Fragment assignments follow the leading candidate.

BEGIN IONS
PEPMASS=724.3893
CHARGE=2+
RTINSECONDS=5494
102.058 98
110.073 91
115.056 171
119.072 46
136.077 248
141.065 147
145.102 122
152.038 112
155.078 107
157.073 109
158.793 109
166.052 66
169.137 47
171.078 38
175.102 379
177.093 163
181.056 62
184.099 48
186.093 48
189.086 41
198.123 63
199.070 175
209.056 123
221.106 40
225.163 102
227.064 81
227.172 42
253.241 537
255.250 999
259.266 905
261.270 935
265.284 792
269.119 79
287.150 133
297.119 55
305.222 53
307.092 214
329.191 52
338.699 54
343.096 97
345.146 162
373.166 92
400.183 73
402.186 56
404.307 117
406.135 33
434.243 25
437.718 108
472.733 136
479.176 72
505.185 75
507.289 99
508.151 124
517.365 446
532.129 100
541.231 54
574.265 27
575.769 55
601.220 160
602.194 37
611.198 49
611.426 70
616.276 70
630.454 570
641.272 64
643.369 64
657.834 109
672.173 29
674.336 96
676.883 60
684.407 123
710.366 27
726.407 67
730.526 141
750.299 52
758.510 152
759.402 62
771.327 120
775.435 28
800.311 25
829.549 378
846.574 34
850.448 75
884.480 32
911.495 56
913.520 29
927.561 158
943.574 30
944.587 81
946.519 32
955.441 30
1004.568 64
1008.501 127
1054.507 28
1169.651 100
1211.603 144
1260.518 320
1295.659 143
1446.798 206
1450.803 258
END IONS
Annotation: 505.19 (y(4)), 517.37 (b(2)), 630.45 (b(3)), 758.51 (b(4)), 829.55 (b(5)), 943.57 (b(6)), 601.22 (y(5)-H2O), 602.19 (y(5)-NH3), 800.31 (y(7)-H2O), 1169.65 (b(8)-NH3)
Candidate sequences:
- (+304.21)-VLIQANQDEN - 0.30
Observed mass: 1446.764 Da

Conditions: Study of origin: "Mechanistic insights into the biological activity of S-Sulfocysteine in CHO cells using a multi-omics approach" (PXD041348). Source organism: Cricetulus griseus. Experimental condition: run type: fraction series; strain: CHO-K1 GS; material: cells; extract: tryptic peptides, high pH reversed-phase fraction; fraction: fraction 1. The sample was digested using trypsin. Instrument used: timsTOF Pro.